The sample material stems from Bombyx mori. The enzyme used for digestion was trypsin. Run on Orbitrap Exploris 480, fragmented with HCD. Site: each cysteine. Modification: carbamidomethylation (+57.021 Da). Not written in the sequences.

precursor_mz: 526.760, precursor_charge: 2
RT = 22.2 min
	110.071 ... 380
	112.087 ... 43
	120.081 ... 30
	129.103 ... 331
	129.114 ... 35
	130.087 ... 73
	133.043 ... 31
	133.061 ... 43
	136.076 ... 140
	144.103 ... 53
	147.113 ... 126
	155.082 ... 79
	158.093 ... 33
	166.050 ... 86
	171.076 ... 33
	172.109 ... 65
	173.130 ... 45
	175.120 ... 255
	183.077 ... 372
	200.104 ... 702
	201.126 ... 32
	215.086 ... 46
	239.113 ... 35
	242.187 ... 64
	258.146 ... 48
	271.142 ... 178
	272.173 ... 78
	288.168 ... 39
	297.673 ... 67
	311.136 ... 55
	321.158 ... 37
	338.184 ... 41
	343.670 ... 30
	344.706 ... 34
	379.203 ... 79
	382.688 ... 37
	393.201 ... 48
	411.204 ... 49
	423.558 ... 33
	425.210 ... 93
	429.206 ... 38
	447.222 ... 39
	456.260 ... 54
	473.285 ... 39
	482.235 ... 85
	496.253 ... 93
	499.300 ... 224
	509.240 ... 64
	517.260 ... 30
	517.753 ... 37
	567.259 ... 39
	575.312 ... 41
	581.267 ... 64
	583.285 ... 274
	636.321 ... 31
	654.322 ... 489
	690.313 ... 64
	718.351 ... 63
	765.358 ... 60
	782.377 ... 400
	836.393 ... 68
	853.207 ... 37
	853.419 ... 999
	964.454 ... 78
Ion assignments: 112.09 = immonium R-NH3, 129.11 = immonium R, 136.08 = immonium Y, 158.09 = y1-NH3, 172.11 = a2, 175.12 = y1, 183.08 = b2-NH3, 200.10 = b2, 271.14 = b3, 321.16 = y2-NH3, 338.18 = y2, 382.69 = y7-H2O(2+), 482.24 = y9-H2O(2+), 496.25 = y4, 517.75 = precursor-H2O(2+), 583.29 = y5, 654.32 = y6, 765.36 = y7-NH3, 782.38 = y7, 836.39 = y8-NH3, 853.42 = y8, 964.45 = y9-NH3
Suggested sequence: AQAQASASYR [firm]
Monoisotopic mass: 1051.5047 Da
Explained intensity: 60%
Backbone bonds with an ion: 7 of 9
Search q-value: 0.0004
Species: Bombyx mori
Order taken from the database: A1-Q2, A7-S8